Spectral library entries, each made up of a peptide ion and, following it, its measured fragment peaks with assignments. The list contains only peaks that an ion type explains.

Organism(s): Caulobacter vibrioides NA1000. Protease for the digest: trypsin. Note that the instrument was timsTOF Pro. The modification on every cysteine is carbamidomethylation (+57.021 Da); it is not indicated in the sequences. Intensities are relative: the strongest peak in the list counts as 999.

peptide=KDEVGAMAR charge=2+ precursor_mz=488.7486
226.116;23 b2-H2O+,244.128;10 b2+,246.157;10 y2+,260.108;11 GAM internal,286.139;16 EVG internal
356.144;54 b3-NH3+,360.165;13 y3-NH3+,373.172;69 b3+,377.193;43 y3+,448.233;30 y4+
455.217;12 b4-NH3+,472.246;14 b4+,505.256;561 y5+,512.236;22 b5-NH3+,529.264;31 b5+
604.323;289 y6+,715.354;54 y7-H2O+,733.366;407 y7+,848.391;711 y8+,976.491;999 precursor+
Reliability: 99%

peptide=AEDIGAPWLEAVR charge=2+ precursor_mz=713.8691
201.087;11 b2+,245.074;13 ED internal,256.143;12 PW-CO internal,284.140;22 PW internal,286.139;42 DIG internal
298.104;16 b3-H2O+,316.113;273 b3+,345.223;26 y3+,357.178;37 DIGA internal,397.224;12 PWL internal
401.203;92 a4+,429.196;25 b4+,458.226;23 a5+,468.210;26 b5-H2O+,474.266;66 y4+
486.220;92 b5+,526.263;21 PWLE internal,529.263;63 a6+,539.241;26 b6-H2O+,557.255;147 b6+
587.351;89 y5+,597.305;18 PWLEA internal,654.312;11 b7+,696.370;11 PWLEAV internal,773.432;24 y6+
840.378;12 b8+,853.458;23 y7-NH3+,870.483;999 y7+,941.522;109 y8+,998.542;530 y9+
1111.626;62 y10+,1226.654;61 y11+
Reliability: 99%

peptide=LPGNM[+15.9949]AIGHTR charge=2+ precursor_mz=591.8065
458.229;334 y8++,470.246;256 y4+,503.264;253 y10-CH4SO++,503.766;255 y10-CH4SO++ M+1,526.255;130 y10-H2O++
535.269;999 y10++,583.302;190 precursor-NH3++,583.334;218 y5+,654.370;690 y6+,801.412;176 y7+
972.473;495 y9+
Reliability: 99%

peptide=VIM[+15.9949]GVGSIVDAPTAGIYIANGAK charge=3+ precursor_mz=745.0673
243.108;114 ANG internal,277.153;89 IY internal,360.191;133 b3+,389.213;112 y4+,417.217;364 b4+
460.249;192 y5+,516.280;292 b5+,573.308;109 b6+,579.322;110 y12-H2O++,642.336;87 b7-H2O+
660.335;220 b7+,755.416;285 b8-H2O+,773.408;115 b8+,849.468;134 y8+,906.500;605 y9+
977.544;119 y10+,987.535;120 b10+,1058.569;89 b11+,1078.598;153 y11+,1175.648;999 y12+
Reliability: 99%